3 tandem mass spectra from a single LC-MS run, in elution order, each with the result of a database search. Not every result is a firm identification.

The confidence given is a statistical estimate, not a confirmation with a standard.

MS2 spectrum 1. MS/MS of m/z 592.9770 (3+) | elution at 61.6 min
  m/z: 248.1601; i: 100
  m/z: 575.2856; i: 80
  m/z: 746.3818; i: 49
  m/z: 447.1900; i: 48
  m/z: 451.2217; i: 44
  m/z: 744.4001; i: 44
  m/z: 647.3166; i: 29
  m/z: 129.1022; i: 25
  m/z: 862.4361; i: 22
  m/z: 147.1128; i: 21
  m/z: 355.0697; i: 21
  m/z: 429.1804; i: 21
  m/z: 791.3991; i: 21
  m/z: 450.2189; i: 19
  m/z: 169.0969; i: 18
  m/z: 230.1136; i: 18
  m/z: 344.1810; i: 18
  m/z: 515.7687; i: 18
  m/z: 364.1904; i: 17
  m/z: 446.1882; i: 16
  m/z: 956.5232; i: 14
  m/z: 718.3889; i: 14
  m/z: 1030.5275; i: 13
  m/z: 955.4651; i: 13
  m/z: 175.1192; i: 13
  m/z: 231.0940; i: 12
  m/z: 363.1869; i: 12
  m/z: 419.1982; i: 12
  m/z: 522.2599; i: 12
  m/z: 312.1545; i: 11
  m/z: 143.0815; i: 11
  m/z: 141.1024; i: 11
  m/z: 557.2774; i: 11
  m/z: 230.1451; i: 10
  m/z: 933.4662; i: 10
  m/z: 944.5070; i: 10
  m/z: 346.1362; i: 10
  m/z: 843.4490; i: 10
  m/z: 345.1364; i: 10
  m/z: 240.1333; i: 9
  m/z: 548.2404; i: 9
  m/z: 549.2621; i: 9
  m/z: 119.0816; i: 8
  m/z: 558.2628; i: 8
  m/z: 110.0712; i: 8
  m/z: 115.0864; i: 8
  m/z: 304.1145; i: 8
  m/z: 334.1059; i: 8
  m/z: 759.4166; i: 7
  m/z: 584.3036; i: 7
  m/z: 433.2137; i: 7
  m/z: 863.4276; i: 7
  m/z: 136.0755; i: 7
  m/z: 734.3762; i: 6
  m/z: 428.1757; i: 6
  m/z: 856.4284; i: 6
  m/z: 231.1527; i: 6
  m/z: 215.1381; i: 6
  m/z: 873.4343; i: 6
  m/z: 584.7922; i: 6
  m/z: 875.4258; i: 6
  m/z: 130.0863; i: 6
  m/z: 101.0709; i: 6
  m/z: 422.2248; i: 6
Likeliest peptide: RFDEVVPAAGSTNSAVR with an M+1 precursor
Confidence: very strong, 99%
Observed mass: 1775.909 Da (M+1 peak)
Assignments:
  m/z: 248.1601; i: 100; id: unknown
  m/z: 575.2856; i: 80; id: unknown
  m/z: 746.3818; i: 49; id: b6
  m/z: 447.1900; i: 48; id: unknown
  m/z: 451.2217; i: 44; id: unknown
  m/z: 744.4001; i: 44; id: unknown
  m/z: 647.3166; i: 29; id: b5
  m/z: 129.1022; i: 25; id: unknown
  m/z: 862.4361; i: 22; id: y9
  m/z: 147.1128; i: 21; id: unknown
  m/z: 355.0697; i: 21; id: unknown
  m/z: 429.1804; i: 21; id: unknown
  m/z: 791.3991; i: 21; id: y8
  m/z: 450.2189; i: 19; id: unknown
  m/z: 169.0969; i: 18; id: unknown
  m/z: 230.1136; i: 18; id: unknown
  m/z: 344.1810; i: 18; id: unknown
  m/z: 515.7687; i: 18; id: y11 2+
  m/z: 364.1904; i: 17; id: unknown
  m/z: 446.1882; i: 16; id: unknown
  m/z: 956.5232; i: 14; id: unknown
  m/z: 718.3889; i: 14; id: a6
  m/z: 1030.5275; i: 13; id: y11
  m/z: 955.4651; i: 13; id: unknown
  m/z: 175.1192; i: 13; id: y1
  m/z: 231.0940; i: 12; id: unknown
  m/z: 363.1869; i: 12; id: unknown
  m/z: 419.1982; i: 12; id: b3
  m/z: 522.2599; i: 12; id: unknown
  m/z: 312.1545; i: 11; id: unknown
  m/z: 143.0815; i: 11; id: unknown
  m/z: 141.1024; i: 11; id: unknown
  m/z: 557.2774; i: 11; id: unknown
  m/z: 230.1451; i: 10; id: unknown
  m/z: 933.4662; i: 10; id: y10
  m/z: 944.5070; i: 10; id: unknown
  m/z: 346.1362; i: 10; id: unknown
  m/z: 843.4490; i: 10; id: b7
  m/z: 345.1364; i: 10; id: unknown
  m/z: 240.1333; i: 9; id: internal PAA
  m/z: 548.2404; i: 9; id: b4
  m/z: 549.2621; i: 9; id: unknown
  m/z: 119.0816; i: 8; id: unknown
  m/z: 558.2628; i: 8; id: unknown
  m/z: 110.0712; i: 8; id: unknown
  m/z: 115.0864; i: 8; id: unknown
  m/z: 304.1145; i: 8; id: unknown
  m/z: 334.1059; i: 8; id: unknown
  m/z: 759.4166; i: 7; id: unknown
  m/z: 584.3036; i: 7; id: unknown
  m/z: 433.2137; i: 7; id: unknown
  m/z: 863.4276; i: 7; id: unknown
  m/z: 136.0755; i: 7; id: unknown
  m/z: 734.3762; i: 6; id: y7
  m/z: 428.1757; i: 6; id: unknown
  m/z: 856.4284; i: 6; id: unknown
  m/z: 231.1527; i: 6; id: unknown
  m/z: 215.1381; i: 6; id: unknown
  m/z: 873.4343; i: 6; id: unknown
  m/z: 584.7922; i: 6; id: unknown
  m/z: 875.4258; i: 6; id: unknown
  m/z: 130.0863; i: 6; id: unknown
  m/z: 101.0709; i: 6; id: unknown
  m/z: 422.2248; i: 6; id: b7 2+

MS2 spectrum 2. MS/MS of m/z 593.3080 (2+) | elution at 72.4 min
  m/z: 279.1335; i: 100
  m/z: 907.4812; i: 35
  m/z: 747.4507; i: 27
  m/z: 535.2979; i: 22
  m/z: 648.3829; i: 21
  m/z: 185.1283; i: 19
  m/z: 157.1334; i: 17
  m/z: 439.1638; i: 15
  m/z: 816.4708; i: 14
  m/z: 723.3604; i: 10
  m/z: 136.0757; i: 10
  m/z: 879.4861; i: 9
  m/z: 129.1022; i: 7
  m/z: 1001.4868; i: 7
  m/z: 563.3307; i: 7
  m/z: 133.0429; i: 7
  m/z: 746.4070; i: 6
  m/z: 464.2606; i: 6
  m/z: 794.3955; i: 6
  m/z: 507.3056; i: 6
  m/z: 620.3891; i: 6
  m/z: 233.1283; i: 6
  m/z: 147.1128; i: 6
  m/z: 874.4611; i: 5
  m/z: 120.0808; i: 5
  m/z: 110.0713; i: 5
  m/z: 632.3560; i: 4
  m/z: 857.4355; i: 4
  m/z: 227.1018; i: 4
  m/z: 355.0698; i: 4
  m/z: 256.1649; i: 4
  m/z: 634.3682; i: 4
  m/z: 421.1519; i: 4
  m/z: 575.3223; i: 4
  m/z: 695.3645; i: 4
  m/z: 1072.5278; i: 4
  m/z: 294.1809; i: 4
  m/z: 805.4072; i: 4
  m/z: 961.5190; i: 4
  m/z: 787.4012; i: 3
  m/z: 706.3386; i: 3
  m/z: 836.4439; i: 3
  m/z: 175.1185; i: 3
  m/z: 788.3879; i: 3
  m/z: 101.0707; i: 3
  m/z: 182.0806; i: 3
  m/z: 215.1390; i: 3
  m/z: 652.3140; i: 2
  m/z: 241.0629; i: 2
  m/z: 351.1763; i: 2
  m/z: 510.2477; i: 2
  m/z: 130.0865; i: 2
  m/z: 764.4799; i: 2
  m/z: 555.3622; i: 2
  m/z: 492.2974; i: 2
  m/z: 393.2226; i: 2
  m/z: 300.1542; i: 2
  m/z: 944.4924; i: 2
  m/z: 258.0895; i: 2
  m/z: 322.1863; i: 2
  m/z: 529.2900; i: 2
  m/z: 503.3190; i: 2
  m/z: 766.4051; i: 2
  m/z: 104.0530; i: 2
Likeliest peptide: LAAAAHIVC[+57.0215]PY
Confidence: very strong, 99%
Observed mass: 1184.601 Da
Assignments:
  m/z: 279.1335; i: 100; id: y2
  m/z: 907.4812; i: 35; id: b9
  m/z: 747.4507; i: 27; id: b8
  m/z: 535.2979; i: 22; id: b6
  m/z: 648.3829; i: 21; id: b7
  m/z: 185.1283; i: 19; id: b2
  m/z: 157.1334; i: 17; id: a2
  m/z: 439.1638; i: 15; id: y3
  m/z: 816.4708; i: 14; id: unknown
  m/z: 723.3604; i: 10; id: unknown
  m/z: 136.0757; i: 10; id: Imm-Y
  m/z: 879.4861; i: 9; id: a9
  m/z: 129.1022; i: 7; id: unknown
  m/z: 1001.4868; i: 7; id: y9
  m/z: 563.3307; i: 7; id: unknown
  m/z: 133.0429; i: 7; id: Imm-C(cam)
  m/z: 746.4070; i: 6; id: unknown
  m/z: 464.2606; i: 6; id: unknown
  m/z: 794.3955; i: 6; id: unknown
  m/z: 507.3056; i: 6; id: a6
  m/z: 620.3891; i: 6; id: a7
  m/z: 233.1283; i: 6; id: unknown
  m/z: 147.1128; i: 6; id: unknown
  m/z: 874.4611; i: 5; id: unknown
  m/z: 120.0808; i: 5; id: unknown
  m/z: 110.0713; i: 5; id: Imm-H
  m/z: 632.3560; i: 4; id: unknown
  m/z: 857.4355; i: 4; id: unknown
  m/z: 227.1018; i: 4; id: unknown
  m/z: 355.0698; i: 4; id: unknown
  m/z: 256.1649; i: 4; id: b3
  m/z: 634.3682; i: 4; id: unknown
  m/z: 421.1519; i: 4; id: y3-H2O
  m/z: 575.3223; i: 4; id: unknown
  m/z: 695.3645; i: 4; id: unknown
  m/z: 1072.5278; i: 4; id: y10
  m/z: 294.1809; i: 4; id: unknown
  m/z: 805.4072; i: 4; id: unknown
  m/z: 961.5190; i: 4; id: unknown
  m/z: 787.4012; i: 3; id: unknown
  m/z: 706.3386; i: 3; id: unknown
  m/z: 836.4439; i: 3; id: unknown
  m/z: 175.1185; i: 3; id: unknown
  m/z: 788.3879; i: 3; id: unknown
  m/z: 101.0707; i: 3; id: unknown
  m/z: 182.0806; i: 3; id: y1
  m/z: 215.1390; i: 3; id: unknown
  m/z: 652.3140; i: 2; id: unknown
  m/z: 241.0629; i: 2; id: unknown
  m/z: 351.1763; i: 2; id: internal AAAH
  m/z: 510.2477; i: 2; id: internal HIVC[+57.0215]
  m/z: 130.0865; i: 2; id: unknown
  m/z: 764.4799; i: 2; id: unknown
  m/z: 555.3622; i: 2; id: unknown
  m/z: 492.2974; i: 2; id: unknown
  m/z: 393.2226; i: 2; id: internal AAHI
  m/z: 300.1542; i: 2; id: unknown
  m/z: 944.4924; i: 2; id: unknown
  m/z: 258.0895; i: 2; id: internal C[+57.0215]P
  m/z: 322.1863; i: 2; id: internal AHI
  m/z: 529.2900; i: 2; id: unknown
  m/z: 503.3190; i: 2; id: unknown
  m/z: 766.4051; i: 2; id: unknown
  m/z: 104.0530; i: 2; id: unknown

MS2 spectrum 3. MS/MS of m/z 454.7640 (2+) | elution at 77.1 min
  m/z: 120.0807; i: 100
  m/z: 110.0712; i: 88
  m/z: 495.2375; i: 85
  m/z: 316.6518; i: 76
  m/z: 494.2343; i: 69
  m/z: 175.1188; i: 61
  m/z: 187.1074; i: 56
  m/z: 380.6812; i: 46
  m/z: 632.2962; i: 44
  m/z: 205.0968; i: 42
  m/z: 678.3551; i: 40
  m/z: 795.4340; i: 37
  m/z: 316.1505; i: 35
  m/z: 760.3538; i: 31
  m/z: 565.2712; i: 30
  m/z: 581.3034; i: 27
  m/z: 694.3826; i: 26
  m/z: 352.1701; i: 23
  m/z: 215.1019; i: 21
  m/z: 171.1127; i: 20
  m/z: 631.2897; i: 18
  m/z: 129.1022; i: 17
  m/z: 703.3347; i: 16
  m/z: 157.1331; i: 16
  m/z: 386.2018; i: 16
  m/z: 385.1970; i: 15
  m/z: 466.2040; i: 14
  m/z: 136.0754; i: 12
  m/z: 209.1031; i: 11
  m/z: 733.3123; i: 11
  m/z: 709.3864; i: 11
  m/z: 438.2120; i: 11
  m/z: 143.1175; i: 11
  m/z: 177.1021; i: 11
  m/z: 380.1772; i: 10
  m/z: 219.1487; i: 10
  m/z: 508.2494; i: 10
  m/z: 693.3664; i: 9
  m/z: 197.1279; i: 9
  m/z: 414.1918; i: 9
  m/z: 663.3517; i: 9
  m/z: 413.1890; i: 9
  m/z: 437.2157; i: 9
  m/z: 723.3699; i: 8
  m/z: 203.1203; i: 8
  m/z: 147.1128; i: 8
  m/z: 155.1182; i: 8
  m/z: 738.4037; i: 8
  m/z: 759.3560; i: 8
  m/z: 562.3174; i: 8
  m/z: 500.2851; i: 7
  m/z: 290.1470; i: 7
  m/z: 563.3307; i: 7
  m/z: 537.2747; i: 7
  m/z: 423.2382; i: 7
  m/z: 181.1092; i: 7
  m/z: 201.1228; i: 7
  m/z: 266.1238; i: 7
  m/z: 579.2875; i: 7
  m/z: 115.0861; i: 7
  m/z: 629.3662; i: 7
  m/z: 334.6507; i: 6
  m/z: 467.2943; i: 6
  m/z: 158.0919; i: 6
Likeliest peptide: IGGDVHVLV
Confidence: moderate, 75%
Observed mass: 907.513 Da
Assignments:
  m/z: 120.0807; i: 100; id: unknown
  m/z: 110.0712; i: 88; id: Imm-H
  m/z: 495.2375; i: 85; id: unknown
  m/z: 316.6518; i: 76; id: unknown
  m/z: 494.2343; i: 69; id: unknown
  m/z: 175.1188; i: 61; id: unknown
  m/z: 187.1074; i: 56; id: unknown
  m/z: 380.6812; i: 46; id: unknown
  m/z: 632.2962; i: 44; id: unknown
  m/z: 205.0968; i: 42; id: unknown
  m/z: 678.3551; i: 40; id: b7
  m/z: 795.4340; i: 37; id: y8
  m/z: 316.1505; i: 35; id: unknown
  m/z: 760.3538; i: 31; id: unknown
  m/z: 565.2712; i: 30; id: unknown
  m/z: 581.3034; i: 27; id: unknown
  m/z: 694.3826; i: 26; id: unknown
  m/z: 352.1701; i: 23; id: unknown
  m/z: 215.1019; i: 21; id: unknown
  m/z: 171.1127; i: 20; id: b2
  m/z: 631.2897; i: 18; id: unknown
  m/z: 129.1022; i: 17; id: unknown
  m/z: 703.3347; i: 16; id: unknown
  m/z: 157.1331; i: 16; id: unknown
  m/z: 386.2018; i: 16; id: unknown
  m/z: 385.1970; i: 15; id: unknown
  m/z: 466.2040; i: 14; id: unknown
  m/z: 136.0754; i: 12; id: unknown
  m/z: 209.1031; i: 11; id: unknown
  m/z: 733.3123; i: 11; id: unknown
  m/z: 709.3864; i: 11; id: unknown
  m/z: 438.2120; i: 11; id: unknown
  m/z: 143.1175; i: 11; id: a2
  m/z: 177.1021; i: 11; id: unknown
  m/z: 380.1772; i: 10; id: unknown
  m/z: 219.1487; i: 10; id: unknown
  m/z: 508.2494; i: 10; id: unknown
  m/z: 693.3664; i: 9; id: unknown
  m/z: 197.1279; i: 9; id: unknown
  m/z: 414.1918; i: 9; id: unknown
  m/z: 663.3517; i: 9; id: unknown
  m/z: 413.1890; i: 9; id: unknown
  m/z: 437.2157; i: 9; id: unknown
  m/z: 723.3699; i: 8; id: unknown
  m/z: 203.1203; i: 8; id: unknown
  m/z: 147.1128; i: 8; id: unknown
  m/z: 155.1182; i: 8; id: unknown
  m/z: 738.4037; i: 8; id: unknown
  m/z: 759.3560; i: 8; id: unknown
  m/z: 562.3174; i: 8; id: unknown
  m/z: 500.2851; i: 7; id: unknown
  m/z: 290.1470; i: 7; id: b6 2+
  m/z: 563.3307; i: 7; id: unknown
  m/z: 537.2747; i: 7; id: unknown
  m/z: 423.2382; i: 7; id: unknown
  m/z: 181.1092; i: 7; id: unknown
  m/z: 201.1228; i: 7; id: unknown
  m/z: 266.1238; i: 7; id: unknown
  m/z: 579.2875; i: 7; id: b6
  m/z: 115.0861; i: 7; id: unknown
  m/z: 629.3662; i: 7; id: unknown
  m/z: 334.6507; i: 6; id: unknown
  m/z: 467.2943; i: 6; id: y4
  m/z: 158.0919; i: 6; id: unknown

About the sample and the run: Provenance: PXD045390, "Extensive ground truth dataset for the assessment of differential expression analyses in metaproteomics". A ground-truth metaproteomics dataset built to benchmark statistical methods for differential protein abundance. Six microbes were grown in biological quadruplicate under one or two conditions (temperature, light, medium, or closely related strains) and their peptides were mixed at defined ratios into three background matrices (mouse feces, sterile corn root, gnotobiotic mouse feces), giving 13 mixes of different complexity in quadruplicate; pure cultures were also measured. Digestion: trypsin. Note that the data were acquired on Orbitrap Exploris 480 with HCD fragmentation.